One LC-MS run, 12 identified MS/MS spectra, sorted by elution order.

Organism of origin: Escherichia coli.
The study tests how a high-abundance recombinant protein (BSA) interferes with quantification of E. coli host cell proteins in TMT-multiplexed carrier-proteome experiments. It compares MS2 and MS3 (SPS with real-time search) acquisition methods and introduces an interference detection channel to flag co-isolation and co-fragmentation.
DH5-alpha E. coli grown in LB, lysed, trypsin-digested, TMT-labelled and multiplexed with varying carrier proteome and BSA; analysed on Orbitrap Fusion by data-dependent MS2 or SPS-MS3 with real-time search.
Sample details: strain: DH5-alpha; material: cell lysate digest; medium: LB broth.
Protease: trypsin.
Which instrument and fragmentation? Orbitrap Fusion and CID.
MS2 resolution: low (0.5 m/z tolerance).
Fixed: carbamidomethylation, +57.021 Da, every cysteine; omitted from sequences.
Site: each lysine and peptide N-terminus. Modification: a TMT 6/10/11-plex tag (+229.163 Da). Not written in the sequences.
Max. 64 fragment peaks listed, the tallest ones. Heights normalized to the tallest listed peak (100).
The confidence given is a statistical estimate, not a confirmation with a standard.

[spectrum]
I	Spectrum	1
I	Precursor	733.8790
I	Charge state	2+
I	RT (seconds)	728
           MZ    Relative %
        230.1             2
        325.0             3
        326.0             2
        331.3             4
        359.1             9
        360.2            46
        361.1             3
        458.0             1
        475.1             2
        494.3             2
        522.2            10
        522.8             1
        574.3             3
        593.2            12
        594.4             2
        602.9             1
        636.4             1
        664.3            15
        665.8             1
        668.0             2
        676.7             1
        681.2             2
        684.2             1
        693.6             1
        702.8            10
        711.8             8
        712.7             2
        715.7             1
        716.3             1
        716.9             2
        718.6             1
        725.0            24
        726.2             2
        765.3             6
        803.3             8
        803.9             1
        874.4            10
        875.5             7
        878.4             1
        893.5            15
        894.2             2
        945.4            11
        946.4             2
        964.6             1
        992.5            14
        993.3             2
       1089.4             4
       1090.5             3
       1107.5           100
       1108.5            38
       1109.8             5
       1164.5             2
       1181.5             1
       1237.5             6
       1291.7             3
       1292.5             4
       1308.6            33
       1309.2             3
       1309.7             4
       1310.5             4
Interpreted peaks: 360.2 is y3, 475.1 is y4, 574.3 is y5, 803.3 is y7, 874.4 is y8, 945.4 is y9, 1108.5 is y10, 359.1 is b1, 522.2 is b2, 593.2 is b3, 664.3 is b4, 765.3 is b5, 893.5 is b6, 992.5 is b7, 1107.5 is b8, 1164.5 is b9, 1292.5 is b10, 1089.4 is b8-H2O, 331.3 is a1, 494.3 is a2, 725.0 is p-H2O^2, 361.1 is y3 iso1, 594.4 is b3 iso1, 946.4 is y9 iso1, 993.3 is b7 iso1
Leading candidate: EYAATQVDGQR
Confidence in the match: 0.99
Modified residues: only the fixed ones | Bond coverage: 10 of 10 | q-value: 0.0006

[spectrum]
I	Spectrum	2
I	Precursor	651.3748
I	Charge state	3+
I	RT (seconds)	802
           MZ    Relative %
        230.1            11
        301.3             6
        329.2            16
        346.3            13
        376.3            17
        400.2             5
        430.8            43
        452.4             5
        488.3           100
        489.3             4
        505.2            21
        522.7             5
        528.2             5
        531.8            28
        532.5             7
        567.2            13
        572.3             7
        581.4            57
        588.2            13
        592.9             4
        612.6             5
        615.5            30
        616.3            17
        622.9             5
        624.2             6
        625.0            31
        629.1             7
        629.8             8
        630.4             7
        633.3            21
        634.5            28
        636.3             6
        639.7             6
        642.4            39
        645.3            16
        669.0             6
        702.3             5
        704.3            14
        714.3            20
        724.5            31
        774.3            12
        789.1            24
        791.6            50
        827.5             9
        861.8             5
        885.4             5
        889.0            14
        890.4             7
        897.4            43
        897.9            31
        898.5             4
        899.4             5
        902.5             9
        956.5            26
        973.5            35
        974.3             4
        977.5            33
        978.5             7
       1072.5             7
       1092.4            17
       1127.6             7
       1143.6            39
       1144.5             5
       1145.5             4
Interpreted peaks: 376.3 is y1, 505.2 is y2, 633.3 is y3, 704.3 is y4, 791.6 is y5, 890.4 is y6, 977.5 is y7, 1092.4 is y8, 639.7 is y10^2, 430.8 is b4^2, 531.8 is b6^2, 581.4 is b7^2, 625.0 is b8^2, 724.5 is b10^2, 789.1 is b11^2, 774.3 is y5-NH3, 488.3 is b5^2 or y2-NH3, 645.3 is p-H2O^3, 978.5 is y7 iso1
Leading candidate: KSADDSVSAQEK
Confidence in the match: 0.99
Modified residues: only the fixed ones | Bond coverage: 9 of 11 | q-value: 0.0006

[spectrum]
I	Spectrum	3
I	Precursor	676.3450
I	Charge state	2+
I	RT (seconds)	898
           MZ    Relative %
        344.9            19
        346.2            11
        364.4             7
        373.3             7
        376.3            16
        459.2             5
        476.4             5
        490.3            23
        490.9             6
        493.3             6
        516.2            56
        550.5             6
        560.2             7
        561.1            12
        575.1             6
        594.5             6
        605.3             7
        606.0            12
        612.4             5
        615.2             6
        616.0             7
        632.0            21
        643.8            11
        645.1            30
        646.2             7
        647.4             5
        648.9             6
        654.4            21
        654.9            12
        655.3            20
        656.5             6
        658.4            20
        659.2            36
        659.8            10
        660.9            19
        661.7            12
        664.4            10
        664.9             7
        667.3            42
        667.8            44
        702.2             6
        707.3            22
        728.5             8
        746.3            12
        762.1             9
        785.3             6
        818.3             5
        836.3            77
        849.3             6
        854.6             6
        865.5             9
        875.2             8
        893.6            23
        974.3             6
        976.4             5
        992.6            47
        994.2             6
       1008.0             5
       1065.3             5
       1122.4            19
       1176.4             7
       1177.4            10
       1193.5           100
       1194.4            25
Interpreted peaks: 459.2 is y4, 707.3 is y6, 836.3 is y7, 1065.3 is y10, 516.2 is b4, 645.1 is b5, 746.3 is b6, 893.6 is b7, 992.6 is b8, 1177.4 is b10, 818.3 is y7-H2O, 875.2 is b7-H2O, 974.3 is b8-H2O, 373.3 is a3, 667.3 is p-H2O^2, 646.2 is b5 iso1
Leading candidate: GGGDETFVQGR
Confidence in the match: 0.99
Modified residues: only the fixed ones | Bond coverage: 7 of 10 | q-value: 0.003

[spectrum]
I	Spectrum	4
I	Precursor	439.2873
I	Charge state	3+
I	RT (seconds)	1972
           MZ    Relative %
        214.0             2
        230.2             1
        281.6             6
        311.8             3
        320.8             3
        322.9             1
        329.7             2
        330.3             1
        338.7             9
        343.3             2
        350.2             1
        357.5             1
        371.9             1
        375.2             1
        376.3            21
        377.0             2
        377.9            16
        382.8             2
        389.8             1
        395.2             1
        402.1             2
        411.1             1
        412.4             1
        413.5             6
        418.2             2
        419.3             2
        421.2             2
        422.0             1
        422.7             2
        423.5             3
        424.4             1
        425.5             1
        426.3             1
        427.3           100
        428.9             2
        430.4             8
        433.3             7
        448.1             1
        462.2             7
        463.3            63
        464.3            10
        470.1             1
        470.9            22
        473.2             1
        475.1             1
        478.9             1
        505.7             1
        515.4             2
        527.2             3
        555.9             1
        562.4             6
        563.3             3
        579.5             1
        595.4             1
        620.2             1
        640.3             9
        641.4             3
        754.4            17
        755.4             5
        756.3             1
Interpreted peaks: 376.3 is y1, 463.3 is y2, 562.4 is y3, 281.6 is y3^2, 338.7 is y4^2, 527.2 is b3, 640.3 is b4, 320.8 is b4^2, 754.4 is b5, 377.9 is b5^2, 427.3 is b6^2, 470.9 is b7^2, 329.7 is y4-H2O^2, 311.8 is b4-H2O^2, 464.3 is y2 iso1, 641.4 is b4 iso1, 755.4 is b5 iso1
Leading candidate: IPSINVSK
Confidence in the match: 0.99
Modified residues: only the fixed ones | Bond coverage: 5 of 7 | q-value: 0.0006

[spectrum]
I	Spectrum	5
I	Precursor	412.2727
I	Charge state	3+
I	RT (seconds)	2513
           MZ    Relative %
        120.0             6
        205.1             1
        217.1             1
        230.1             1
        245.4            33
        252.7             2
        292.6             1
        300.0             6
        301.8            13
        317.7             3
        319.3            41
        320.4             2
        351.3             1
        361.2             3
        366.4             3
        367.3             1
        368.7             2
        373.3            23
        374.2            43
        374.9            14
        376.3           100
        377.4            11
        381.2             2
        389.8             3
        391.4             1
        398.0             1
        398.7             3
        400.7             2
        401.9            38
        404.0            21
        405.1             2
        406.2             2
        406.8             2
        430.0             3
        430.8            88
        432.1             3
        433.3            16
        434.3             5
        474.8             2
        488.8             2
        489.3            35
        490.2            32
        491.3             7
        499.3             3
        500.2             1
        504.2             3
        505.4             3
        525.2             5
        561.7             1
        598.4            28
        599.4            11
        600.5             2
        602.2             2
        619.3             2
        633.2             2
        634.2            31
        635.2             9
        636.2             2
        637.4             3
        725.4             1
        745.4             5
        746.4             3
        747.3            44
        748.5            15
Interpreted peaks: 376.3 is y1, 433.3 is y2, 637.4 is y4, 319.3 is y4^2, 499.3 is b3, 598.4 is b4, 745.4 is b5, 373.3 is b5^2, 401.9 is b6^2, 120.0 is immonium F, 377.4 is y1 iso1, 434.3 is y2 iso1, 500.2 is b3 iso1, 599.4 is b4 iso1
Leading candidate: VGIVFGGK
Confidence in the match: 0.95
Modified residues: only the fixed ones | Bond coverage: 5 of 7 | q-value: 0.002

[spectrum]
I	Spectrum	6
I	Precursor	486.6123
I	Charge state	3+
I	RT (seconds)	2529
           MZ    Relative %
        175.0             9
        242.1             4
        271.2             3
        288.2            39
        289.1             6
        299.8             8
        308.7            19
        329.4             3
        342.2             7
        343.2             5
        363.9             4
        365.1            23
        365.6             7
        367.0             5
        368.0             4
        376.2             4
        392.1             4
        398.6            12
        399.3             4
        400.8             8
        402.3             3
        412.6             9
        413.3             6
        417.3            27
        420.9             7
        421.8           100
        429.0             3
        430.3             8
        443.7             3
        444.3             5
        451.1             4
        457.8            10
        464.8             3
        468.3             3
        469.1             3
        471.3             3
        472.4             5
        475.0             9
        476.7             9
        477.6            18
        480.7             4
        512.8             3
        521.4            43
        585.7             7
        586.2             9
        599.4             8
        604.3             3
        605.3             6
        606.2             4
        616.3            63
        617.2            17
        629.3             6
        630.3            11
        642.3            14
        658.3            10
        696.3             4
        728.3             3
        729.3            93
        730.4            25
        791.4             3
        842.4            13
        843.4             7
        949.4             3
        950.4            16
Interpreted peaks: 175.0 is y1, 288.2 is y2, 417.3 is y3, 616.3 is y5, 308.7 is y5^2, 400.8 is y7^2, 430.3 is b2, 658.3 is b4, 842.4 is b6, 421.8 is b6^2, 521.4 is b8^2, 586.2 is b9^2, 642.3 is b10^2, 271.2 is y2-NH3, 399.3 is y3-H2O, 299.8 is y5-H2O^2, 412.6 is b6-H2O^2, 476.7 is b7-H2O^2, 402.3 is a2, 630.3 is a4, 365.1 is y6^2 or b5^2, 729.3 is y6 or b5, 617.2 is y5 iso1, 843.4 is b6 iso1
Leading candidate: AELDALQAEIR
Confidence in the match: 0.99
Modified residues: only the fixed ones | Bond coverage: 6 of 10 | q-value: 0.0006

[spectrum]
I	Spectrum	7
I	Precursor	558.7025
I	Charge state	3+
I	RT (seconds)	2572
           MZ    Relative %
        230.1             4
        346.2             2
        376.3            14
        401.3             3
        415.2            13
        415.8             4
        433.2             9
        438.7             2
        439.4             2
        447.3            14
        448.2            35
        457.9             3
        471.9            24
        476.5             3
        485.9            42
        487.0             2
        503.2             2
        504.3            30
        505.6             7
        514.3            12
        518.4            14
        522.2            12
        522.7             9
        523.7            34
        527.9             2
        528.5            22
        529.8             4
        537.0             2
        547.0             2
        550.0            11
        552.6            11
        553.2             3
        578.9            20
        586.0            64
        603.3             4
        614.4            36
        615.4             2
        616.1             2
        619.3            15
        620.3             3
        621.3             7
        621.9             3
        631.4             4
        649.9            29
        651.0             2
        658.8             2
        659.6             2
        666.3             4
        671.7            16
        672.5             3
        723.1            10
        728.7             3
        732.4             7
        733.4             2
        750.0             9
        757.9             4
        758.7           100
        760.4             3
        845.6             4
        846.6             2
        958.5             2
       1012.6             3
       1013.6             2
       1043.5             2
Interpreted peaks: 376.3 is y1, 433.2 is y2, 504.3 is y3, 619.3 is y4, 732.4 is y5, 845.6 is y6, 471.9 is b4^2, 528.5 is b5^2, 586.0 is b6^2, 621.3 is b7^2, 649.9 is b8^2, 415.2 is b3^2 or y2-H2O, 620.3 is y4 iso1, 733.4 is y5 iso1, 846.6 is y6 iso1
Leading candidate: LKELIDAGK
Confidence in the match: 0.99
Modified residues: only the fixed ones | Bond coverage: 6 of 8 | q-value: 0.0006

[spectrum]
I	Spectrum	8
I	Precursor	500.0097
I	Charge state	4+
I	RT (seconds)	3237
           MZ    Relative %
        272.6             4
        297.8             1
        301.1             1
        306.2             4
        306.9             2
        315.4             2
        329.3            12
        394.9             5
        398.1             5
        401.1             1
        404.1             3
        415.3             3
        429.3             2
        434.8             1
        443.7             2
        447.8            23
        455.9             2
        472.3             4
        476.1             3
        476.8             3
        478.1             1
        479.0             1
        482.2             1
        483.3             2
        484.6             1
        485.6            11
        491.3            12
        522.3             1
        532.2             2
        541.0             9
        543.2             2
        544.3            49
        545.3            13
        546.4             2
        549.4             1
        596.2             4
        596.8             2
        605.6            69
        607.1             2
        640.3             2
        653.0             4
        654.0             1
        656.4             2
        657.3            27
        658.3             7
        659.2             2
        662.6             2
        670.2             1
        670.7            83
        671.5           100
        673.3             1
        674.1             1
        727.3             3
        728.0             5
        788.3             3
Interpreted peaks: 541.0 is y8^2, 605.6 is y9^2, 670.7 is y10^2, 447.8 is y10^3, 727.3 is y11^2, 485.6 is y11^3, 415.3 is b2, 544.3 is b3, 657.3 is b4, 329.3 is b4^2, 788.3 is b5, 545.3 is b3 iso1, 658.3 is b4 iso1
Leading candidate: ANELMEEFHIEHLR
Confidence in the match: 0.98
Modified residues: only the fixed ones | Bond coverage: 5 of 13 | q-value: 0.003

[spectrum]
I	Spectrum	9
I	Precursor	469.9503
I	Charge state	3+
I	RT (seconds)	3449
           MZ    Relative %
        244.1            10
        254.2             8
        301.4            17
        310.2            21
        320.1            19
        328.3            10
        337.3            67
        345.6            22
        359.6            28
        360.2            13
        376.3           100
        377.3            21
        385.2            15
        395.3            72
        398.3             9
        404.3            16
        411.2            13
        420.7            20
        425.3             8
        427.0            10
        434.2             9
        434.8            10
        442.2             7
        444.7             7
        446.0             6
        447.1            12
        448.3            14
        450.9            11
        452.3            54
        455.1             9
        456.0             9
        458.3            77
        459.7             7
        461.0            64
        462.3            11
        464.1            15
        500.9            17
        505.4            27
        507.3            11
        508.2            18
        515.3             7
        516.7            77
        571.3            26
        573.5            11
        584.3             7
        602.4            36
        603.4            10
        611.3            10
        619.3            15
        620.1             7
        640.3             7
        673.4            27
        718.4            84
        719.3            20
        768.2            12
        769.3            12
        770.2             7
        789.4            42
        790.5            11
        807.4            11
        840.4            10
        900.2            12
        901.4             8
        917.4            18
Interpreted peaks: 376.3 is y1, 619.3 is y3, 310.2 is y3^2, 345.6 is y4^2, 458.3 is b2, 571.3 is b3, 718.4 is b4, 359.6 is b4^2, 789.4 is b5, 395.3 is b5^2, 452.3 is b6^2, 516.7 is b7^2, 602.4 is y3-NH3, 673.4 is y4-NH3, 464.1 is p-H2O^3, 377.3 is y1 iso1, 603.4 is y3-NH3 iso1, 620.1 is y3 iso1, 719.3 is b4 iso1, 790.5 is b5 iso1
Leading candidate: LDLFANEK
Confidence in the match: 0.99
Modified residues: only the fixed ones | Bond coverage: 6 of 7 | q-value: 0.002

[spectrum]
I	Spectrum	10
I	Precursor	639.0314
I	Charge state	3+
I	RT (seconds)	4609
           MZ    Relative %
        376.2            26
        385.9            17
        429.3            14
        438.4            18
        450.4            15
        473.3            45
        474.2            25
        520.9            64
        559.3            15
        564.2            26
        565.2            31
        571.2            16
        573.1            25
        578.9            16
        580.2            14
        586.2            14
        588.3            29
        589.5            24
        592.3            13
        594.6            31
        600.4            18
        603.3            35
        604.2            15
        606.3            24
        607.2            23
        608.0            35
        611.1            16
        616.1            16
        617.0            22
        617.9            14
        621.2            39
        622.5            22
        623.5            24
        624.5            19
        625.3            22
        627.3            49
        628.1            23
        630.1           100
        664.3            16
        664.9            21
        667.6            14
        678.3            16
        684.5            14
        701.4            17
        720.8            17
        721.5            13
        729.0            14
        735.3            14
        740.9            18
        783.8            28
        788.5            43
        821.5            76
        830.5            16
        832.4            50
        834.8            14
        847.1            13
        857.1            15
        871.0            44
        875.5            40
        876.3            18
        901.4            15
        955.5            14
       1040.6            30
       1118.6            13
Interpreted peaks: 701.4 is y6, 830.5 is y7, 1040.6 is y9, 520.9 is y9^2, 564.2 is y10^2, 788.5 is b6, 875.5 is b7, 608.0 is b10^2, 729.0 is b12^2, 821.5 is b14^2, 871.0 is b15^2, 571.2 is y5-NH3, 473.3 is a3, 588.3 is y5 or b4, 664.3 is y12^2 or b11^2, 876.3 is b7 iso1
Leading candidate: LGTSTVSPIELENAVR
Confidence in the match: 0.90
Modified residues: only the fixed ones | Bond coverage: 7 of 15 | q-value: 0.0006

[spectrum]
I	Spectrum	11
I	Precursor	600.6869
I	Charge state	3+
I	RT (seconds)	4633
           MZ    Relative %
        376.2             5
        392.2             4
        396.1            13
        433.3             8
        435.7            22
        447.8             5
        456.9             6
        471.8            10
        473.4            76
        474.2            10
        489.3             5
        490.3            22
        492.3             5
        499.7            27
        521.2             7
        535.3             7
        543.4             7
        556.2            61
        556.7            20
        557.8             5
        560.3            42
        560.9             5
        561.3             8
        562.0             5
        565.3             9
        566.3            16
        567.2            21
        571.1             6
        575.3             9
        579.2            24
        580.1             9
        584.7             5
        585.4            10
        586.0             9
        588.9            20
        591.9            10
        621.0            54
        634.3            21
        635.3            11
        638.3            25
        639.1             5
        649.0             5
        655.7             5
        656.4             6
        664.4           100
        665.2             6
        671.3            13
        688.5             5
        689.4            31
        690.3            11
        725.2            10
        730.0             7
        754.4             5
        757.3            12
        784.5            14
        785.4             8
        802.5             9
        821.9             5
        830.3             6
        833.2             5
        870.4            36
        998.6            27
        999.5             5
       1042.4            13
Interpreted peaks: 376.2 is y1, 473.4 is y2, 560.3 is y3, 689.4 is y4, 802.5 is y5, 490.3 is b2, 757.3 is b5, 870.4 is b6, 435.7 is b6^2, 998.6 is b7, 499.7 is b7^2, 556.2 is b8^2, 621.0 is b9^2, 664.4 is b10^2, 543.4 is y3-NH3, 671.3 is y4-H2O, 575.3 is a3, 474.2 is y2 iso1, 690.3 is y4 iso1, 999.5 is b7 iso1
Leading candidate: EMLPGIQLESPK
Confidence in the match: 0.99
Modified residues: only the fixed ones | Bond coverage: 8 of 11 | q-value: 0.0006

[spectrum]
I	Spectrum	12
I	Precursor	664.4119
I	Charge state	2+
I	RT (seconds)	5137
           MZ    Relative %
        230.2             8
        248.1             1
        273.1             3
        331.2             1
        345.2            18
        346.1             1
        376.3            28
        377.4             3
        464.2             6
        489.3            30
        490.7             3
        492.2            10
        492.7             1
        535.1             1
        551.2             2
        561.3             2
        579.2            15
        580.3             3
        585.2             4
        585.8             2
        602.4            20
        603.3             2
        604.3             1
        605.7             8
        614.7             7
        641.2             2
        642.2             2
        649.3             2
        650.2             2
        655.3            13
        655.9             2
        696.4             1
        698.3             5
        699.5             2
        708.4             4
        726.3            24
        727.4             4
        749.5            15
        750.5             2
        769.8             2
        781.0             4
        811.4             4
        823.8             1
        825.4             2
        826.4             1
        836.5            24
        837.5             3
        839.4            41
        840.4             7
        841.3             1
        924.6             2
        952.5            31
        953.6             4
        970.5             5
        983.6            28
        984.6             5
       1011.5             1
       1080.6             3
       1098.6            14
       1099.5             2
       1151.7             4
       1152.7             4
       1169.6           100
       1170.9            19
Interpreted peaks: 376.3 is y1, 489.3 is y2, 602.4 is y3, 749.5 is y4, 836.5 is y5, 983.6 is y6, 345.2 is b1, 492.2 is b2, 579.2 is b3, 726.3 is b4, 839.4 is b5, 952.5 is b6, 561.3 is b3-H2O, 708.4 is b4-H2O, 464.2 is a2, 551.2 is a3, 698.3 is a4, 811.4 is a5, 655.3 is p-H2O^2, 377.4 is y1 iso1, 580.3 is b3 iso1, 603.3 is y3 iso1, 727.4 is b4 iso1, 750.5 is y4 iso1, 837.5 is y5 iso1, 840.4 is b5 iso1, 953.6 is b6 iso1, 984.6 is y6 iso1
Leading candidate: DFSFIIK
Confidence in the match: 0.99
Modified residues: only the fixed ones | Bond coverage: 6 of 6 | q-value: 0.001